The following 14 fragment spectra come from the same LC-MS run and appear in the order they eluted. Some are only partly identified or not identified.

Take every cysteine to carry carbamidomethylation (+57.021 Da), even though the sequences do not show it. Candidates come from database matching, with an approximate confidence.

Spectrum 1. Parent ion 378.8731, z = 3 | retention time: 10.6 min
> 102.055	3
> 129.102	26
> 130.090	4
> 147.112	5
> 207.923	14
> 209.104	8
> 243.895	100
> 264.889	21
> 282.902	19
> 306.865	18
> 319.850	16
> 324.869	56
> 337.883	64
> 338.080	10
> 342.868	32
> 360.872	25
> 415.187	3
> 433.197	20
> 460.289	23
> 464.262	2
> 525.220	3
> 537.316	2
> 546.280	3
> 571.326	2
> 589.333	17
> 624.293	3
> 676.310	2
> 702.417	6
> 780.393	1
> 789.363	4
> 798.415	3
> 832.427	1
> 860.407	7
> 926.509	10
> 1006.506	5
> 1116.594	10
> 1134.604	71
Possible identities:
1) AHSHIEGGAKK: 98%
Assigned peaks: 1134.60 (p+), 129.10 (y(1)-H2O+), 460.29 (y(5)+), 433.20 (b(4)+), 589.33 (y(6)+), 926.51 (y(9)+), 209.10 (b(2)+), 860.41 (b(9)+), 702.42 (y(7)+), 147.11 (y(1)+), 789.36 (b(8)+), 546.28 (b(5)+), 415.19 (b(4)-H2O+), 102.06 (immonium E), 571.33 (y(6)-H2O+)

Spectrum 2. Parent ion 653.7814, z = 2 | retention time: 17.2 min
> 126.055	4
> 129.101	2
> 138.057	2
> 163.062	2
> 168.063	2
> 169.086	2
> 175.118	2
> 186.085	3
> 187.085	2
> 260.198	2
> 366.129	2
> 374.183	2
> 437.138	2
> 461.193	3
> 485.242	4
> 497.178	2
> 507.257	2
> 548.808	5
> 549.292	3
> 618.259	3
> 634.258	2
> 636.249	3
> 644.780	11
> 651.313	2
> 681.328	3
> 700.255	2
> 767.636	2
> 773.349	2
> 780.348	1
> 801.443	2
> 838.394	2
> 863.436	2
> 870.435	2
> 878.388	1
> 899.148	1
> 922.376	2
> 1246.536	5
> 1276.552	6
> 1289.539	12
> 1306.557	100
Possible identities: unidentified

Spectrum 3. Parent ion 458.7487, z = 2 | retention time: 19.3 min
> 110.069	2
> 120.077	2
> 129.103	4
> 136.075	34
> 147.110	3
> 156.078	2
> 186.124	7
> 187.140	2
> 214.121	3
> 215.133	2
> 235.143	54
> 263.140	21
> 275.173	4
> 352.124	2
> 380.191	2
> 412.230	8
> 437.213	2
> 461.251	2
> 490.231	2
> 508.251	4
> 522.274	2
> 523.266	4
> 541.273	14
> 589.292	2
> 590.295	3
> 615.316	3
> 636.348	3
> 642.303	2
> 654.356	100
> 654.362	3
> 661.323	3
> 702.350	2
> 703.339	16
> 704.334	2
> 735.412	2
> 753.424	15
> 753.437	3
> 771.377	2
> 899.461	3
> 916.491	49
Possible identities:
1) YVLEHGAK: 95%
Assigned peaks: 654.36 (y(6)+), 235.14 (a(2)+), 916.49 (p+), 136.08 (immonium Y), 263.14 (b(2)+), 753.42 (y(7)+), 541.27 (y(5)+), 412.23 (y(4)+), 129.10 (y(1)-H2O+), 523.27 (y(5)-H2O+), 275.17 (y(3)+), 636.35 (y(6)-H2O+), 437.21 (int LEHG), 110.07 (immonium H), 380.19 (int LEH), 735.41 (y(7)-H2O+)

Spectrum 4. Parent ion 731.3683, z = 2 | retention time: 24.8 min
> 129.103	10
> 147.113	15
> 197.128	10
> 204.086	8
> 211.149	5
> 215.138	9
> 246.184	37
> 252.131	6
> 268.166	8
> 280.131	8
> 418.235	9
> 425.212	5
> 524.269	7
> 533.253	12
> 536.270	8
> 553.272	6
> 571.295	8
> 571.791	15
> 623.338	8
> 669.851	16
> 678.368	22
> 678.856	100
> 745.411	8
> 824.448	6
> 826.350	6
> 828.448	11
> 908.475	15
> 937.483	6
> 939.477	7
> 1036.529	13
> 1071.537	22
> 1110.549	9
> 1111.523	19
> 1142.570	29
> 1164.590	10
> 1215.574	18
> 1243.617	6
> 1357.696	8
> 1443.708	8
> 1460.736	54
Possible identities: no reliable match

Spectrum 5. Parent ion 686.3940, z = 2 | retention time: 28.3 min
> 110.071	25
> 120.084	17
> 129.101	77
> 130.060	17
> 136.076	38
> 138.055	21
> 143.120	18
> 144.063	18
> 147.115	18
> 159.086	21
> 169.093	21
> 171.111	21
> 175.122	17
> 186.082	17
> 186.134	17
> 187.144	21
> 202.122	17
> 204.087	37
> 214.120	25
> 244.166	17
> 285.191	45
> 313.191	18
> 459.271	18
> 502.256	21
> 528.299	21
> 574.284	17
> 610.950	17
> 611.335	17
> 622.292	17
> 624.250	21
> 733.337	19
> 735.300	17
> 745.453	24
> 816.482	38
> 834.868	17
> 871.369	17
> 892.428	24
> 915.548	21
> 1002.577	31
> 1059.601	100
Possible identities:
1) VGGVGSVAEVELKK: 95%
Assigned peaks: 1059.60 (y(10)+), 129.10 (a(2)+), 285.19 (a(4)+), 816.48 (y(7)+), 1002.58 (y(9)+), 214.12 (b(3)+), 745.45 (y(6)+), 915.55 (y(8)+), 147.12 (y(1)+), 313.19 (b(4)+)

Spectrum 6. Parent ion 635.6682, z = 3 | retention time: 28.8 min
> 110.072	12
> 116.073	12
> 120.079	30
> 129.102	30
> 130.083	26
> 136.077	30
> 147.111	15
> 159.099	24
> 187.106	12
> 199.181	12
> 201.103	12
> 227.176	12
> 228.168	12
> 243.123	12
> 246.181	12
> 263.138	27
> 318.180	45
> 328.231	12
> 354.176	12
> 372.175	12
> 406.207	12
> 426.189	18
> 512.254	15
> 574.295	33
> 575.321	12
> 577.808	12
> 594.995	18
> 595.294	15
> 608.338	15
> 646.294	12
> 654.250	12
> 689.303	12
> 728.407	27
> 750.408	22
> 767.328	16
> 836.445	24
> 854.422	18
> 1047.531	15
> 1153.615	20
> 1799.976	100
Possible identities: no reliable match

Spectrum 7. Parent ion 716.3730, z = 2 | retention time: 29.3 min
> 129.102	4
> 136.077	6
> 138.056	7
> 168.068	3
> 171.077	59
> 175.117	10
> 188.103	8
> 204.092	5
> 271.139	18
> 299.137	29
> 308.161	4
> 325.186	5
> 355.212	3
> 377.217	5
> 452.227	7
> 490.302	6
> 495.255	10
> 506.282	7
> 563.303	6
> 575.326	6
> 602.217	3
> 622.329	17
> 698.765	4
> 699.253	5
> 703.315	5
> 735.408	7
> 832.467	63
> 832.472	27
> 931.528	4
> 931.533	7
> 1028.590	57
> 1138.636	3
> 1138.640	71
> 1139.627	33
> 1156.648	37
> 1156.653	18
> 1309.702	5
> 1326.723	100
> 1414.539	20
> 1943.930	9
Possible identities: unidentified

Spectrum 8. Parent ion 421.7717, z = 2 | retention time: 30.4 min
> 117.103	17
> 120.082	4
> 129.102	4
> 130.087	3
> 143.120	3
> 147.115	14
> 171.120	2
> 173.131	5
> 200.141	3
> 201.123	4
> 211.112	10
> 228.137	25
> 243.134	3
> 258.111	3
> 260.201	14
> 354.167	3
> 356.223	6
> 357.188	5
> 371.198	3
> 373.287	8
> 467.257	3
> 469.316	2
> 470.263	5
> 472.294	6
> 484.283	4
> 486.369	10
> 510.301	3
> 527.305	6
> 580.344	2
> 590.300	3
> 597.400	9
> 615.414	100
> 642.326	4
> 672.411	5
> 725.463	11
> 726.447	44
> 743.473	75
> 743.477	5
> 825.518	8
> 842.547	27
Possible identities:
1) VQELLLK: 98%
Assigned peaks: 615.41 (y(5)+), 743.47 (y(6)+), 726.45 (y(6)-NH3+), 842.55 (p+), 228.14 (b(2)+), 260.20 (y(2)+), 147.12 (y(1)+), 725.46 (y(6)-H2O+), 486.37 (y(4)+), 211.11 (b(2)-NH3+), 597.40 (y(5)-H2O+), 373.29 (y(3)+), 356.22 (int ELL), 470.26 (b(4)+), 129.10 (y(1)-H2O+), 484.28 (int QELL), 243.13 (int EL), 371.20 (int QEL), 200.14 (a(2)+), 130.09 (y(1)-NH3+), 258.11 (int QE)

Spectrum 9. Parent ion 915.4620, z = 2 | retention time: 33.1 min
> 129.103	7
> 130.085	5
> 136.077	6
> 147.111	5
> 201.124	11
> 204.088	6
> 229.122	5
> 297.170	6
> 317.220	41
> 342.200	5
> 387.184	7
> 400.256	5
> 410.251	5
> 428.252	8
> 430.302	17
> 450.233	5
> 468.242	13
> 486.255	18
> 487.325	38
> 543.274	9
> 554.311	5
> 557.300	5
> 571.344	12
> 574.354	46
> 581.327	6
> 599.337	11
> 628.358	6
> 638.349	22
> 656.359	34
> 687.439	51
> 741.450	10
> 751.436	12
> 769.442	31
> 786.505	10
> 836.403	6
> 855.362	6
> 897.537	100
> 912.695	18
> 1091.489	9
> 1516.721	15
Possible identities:
1) SLLPQSIHVAAENCYK: 65%
2) other: 35%
Assigned peaks: 1516.72 (y(13)+), 201.12 (b(2)+), 1091.49 (y(9)+), 129.10 (y(1)-H2O+), 136.08 (immonium Y), 855.36 (y(7)+), 147.11 (y(1)+), 130.09 (y(1)-NH3+)

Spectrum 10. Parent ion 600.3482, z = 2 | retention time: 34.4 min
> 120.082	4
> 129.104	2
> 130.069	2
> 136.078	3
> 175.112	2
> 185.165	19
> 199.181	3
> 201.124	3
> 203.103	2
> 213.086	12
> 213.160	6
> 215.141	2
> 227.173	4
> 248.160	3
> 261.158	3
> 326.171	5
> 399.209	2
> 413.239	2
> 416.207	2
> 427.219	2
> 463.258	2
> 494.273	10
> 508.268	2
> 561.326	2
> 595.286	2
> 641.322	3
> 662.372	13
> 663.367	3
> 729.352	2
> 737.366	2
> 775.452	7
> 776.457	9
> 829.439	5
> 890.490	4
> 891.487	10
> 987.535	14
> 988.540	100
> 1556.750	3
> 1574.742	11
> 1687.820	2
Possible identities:
1) LVPDITVDVTK: 98%
Assigned peaks: 185.17 (a(2)+), 987.54 (y(9)+), 662.37 (y(6)+), 494.27 (y(9)++), 775.45 (y(7)+), 213.16 (b(2)+), 326.17 (int PDI), 890.49 (y(8)+), 248.16 (y(2)+), 427.22 (int PDIT), 561.33 (y(5)+)

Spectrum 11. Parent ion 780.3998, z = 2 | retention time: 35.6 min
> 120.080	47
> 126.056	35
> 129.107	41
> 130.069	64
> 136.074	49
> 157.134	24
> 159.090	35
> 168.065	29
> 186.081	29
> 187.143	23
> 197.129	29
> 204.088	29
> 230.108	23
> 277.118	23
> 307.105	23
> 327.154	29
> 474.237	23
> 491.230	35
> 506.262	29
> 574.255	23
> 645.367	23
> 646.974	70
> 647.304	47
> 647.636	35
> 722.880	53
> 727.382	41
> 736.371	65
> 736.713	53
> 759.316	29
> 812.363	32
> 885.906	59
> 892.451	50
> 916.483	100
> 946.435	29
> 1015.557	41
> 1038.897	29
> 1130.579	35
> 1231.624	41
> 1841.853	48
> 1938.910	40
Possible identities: no reliable match

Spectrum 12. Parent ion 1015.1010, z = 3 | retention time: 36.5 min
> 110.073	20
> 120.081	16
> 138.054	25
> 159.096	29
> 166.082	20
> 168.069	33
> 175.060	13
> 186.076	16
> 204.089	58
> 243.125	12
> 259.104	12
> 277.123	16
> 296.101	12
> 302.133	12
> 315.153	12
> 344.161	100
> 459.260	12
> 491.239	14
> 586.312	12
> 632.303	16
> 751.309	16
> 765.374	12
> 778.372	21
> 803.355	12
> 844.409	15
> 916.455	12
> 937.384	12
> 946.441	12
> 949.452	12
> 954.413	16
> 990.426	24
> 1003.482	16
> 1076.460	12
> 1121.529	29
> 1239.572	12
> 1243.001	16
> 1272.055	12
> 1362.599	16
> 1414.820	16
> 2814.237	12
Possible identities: unassigned

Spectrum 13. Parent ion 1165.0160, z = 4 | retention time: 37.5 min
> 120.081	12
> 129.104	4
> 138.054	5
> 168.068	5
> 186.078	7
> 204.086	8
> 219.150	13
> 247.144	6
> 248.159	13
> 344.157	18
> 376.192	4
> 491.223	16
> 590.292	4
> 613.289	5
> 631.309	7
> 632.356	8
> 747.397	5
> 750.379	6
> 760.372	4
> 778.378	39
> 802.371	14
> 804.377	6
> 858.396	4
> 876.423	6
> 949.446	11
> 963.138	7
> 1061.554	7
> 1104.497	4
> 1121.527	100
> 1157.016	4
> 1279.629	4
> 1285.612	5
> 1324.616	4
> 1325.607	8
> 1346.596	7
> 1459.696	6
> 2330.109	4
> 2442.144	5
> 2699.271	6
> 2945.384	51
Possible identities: no peptide assigned

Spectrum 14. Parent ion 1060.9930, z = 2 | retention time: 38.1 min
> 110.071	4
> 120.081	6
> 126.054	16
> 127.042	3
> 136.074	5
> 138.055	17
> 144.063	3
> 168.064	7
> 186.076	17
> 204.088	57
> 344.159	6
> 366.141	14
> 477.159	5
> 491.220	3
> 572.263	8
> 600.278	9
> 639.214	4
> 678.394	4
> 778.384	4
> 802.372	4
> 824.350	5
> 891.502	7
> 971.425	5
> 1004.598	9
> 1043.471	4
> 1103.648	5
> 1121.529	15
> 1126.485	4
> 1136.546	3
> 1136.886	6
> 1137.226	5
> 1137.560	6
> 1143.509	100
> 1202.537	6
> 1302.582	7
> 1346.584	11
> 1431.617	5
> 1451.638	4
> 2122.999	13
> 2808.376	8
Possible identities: no confident match

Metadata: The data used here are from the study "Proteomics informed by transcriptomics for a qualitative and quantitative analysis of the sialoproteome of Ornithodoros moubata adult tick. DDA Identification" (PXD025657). Sample species: Ornithodoros moubata. Sample conditions: material: saliva; time: adult. The enzyme used for digestion was trypsin. The spectra were recorded on TripleTOF 6600.